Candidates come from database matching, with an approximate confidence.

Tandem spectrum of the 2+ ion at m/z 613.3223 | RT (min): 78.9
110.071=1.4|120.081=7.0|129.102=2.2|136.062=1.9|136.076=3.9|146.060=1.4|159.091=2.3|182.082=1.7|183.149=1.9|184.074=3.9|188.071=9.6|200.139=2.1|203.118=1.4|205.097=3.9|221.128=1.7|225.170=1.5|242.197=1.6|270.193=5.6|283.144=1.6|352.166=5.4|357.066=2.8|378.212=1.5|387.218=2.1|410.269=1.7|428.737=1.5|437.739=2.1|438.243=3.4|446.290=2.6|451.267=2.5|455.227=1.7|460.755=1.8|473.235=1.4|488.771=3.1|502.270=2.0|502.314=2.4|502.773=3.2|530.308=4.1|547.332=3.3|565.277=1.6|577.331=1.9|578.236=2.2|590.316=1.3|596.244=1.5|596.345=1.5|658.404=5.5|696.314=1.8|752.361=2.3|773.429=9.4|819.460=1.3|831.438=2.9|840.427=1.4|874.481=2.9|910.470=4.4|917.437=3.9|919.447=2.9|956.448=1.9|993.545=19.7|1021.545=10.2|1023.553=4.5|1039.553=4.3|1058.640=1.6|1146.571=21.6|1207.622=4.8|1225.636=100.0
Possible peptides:
  RIPYKDTFW	very strong
PTMs: none | Mass error: +0.7 ppm | Intensity explained: 61% | Protein match: Scaffold protein ILK (ILK, Q13418) | Residues: 161-169 | Taxon: Homo sapiens
What each peak is: 205.097: y1; 352.166: y2; 956.448: y7; 270.193: b2; 530.308: b4; 658.404: b5; 773.429: b6; 387.218: b6++; 874.481: b7; 437.739: b7++; 1021.545: b8; 378.212: b6-H2O++; 428.737: b7-H2O++; 502.270: b8-H2O++; 242.197: a2; 502.314: a4; 993.545: a8; 1225.636: parent; 752.361: internal-PYKDTF; 120.081: Imm-F; 136.076: Imm-Y; 159.091: Imm-W

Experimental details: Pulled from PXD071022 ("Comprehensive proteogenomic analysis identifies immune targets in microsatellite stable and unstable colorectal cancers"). The sample is from Homo sapiens. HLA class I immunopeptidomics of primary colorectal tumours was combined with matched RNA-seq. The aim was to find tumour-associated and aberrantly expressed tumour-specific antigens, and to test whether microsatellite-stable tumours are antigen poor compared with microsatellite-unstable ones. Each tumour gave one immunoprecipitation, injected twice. Experimental condition: material: primary tumor tissue (colon); clinical group: gastrointestinal stromal tumor; extract: HLA class I peptides (W6/32 immunoprecipitation). No protease was used to prepare these peptides. Data were collected on Orbitrap Ascend.